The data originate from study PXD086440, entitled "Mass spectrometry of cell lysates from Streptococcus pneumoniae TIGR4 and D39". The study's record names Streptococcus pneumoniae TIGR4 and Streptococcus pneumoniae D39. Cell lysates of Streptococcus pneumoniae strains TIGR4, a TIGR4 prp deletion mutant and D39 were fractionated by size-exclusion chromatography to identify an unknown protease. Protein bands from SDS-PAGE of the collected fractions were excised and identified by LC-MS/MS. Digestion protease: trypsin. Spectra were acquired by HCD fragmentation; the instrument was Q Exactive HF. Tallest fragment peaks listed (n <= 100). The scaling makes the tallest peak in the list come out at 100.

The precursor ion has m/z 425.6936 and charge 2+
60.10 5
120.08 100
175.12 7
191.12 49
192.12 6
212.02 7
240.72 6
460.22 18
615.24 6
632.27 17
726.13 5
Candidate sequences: {"AFGDNGNR": "high, 90%"}
Modifications: none | Elemental formula: C34H51N13O13 | Theoretical neutral mass: 849.3729 Da | Explained intensity: 87% | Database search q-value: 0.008 | Protein: DUF4044 domain-containing protein (SPD_0963, A0A0H2ZN58) | Measured neutral mass: 849.373 Da
Labelled peaks:
120.08,F immonium
175.12,y1
191.12,a2
460.22,y4
615.24,y6-NH3
632.27,y6